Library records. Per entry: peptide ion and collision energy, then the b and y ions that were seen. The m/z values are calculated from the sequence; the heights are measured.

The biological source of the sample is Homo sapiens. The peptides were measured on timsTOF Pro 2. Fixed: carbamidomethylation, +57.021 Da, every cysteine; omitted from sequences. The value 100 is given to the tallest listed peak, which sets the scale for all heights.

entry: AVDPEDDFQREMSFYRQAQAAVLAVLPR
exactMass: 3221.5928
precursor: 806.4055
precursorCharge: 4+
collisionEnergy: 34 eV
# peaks
555.361;100 (y5+)
384.261;72 (y7++)
272.172;55 (y2+)
484.324;51 (y4+)
767.514;51 (y7+)
1228.550;51 (b21++)
760.820;46 (b13++)
668.445;35 (y6+)
838.551;15 (y8+)

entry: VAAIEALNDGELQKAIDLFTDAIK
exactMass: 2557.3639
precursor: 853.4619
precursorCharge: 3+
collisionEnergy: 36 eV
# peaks
1194.636;100 (y22++)
945.994;85 (y17++)
518.290;79 (y9++)
807.461;79 (y7+)
1452.769;66 (b14+)
484.277;65 (b5+)
617.856;60 (y11++)
355.234;57 (b4+)
1038.055;54 (y19++)
242.150;44 (b3+)
1159.118;39 (y21++)
922.488;34 (y8+)
1102.576;28 (y20++)
1002.536;26 (y18++)
1106.609;24 (y10+)
897.468;15 (b9+)
547.309;12 (y5+)
555.314;12 (b6+)
668.398;12 (b7+)
726.888;12 (b14++)

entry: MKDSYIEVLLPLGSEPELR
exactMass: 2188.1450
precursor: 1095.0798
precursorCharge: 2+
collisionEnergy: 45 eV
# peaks
375.170;100 (b3+)
997.531;62 (y9+)
1223.699;62 (y11+)
1110.615;51 (y10+)
1451.810;24 (y13+)
514.298;22 (y4+)
1079.544;22 (b9+)
1192.628;22 (b10+)

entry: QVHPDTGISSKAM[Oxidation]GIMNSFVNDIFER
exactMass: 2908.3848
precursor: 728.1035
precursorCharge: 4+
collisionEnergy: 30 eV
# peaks
793.384;100 (y6+)
397.196;33 (y6++)
446.730;33 (y7++)
451.230;32 (y3+)
679.341;23 (y5+)
564.314;22 (y4+)
1126.553;22 (y9+)
844.892;20 (y14++)
1022.490;15 (b10+)
735.342;15 (b7+)
686.322;14 (y11++)
848.426;14 (b8+)
935.458;14 (b9+)
678.321;13 (b6+)
892.452;13 (y7+)
365.193;8 (b3+)
1240.596;6 (y10+)
563.780;6 (y9++)
1039.521;6 (y8+)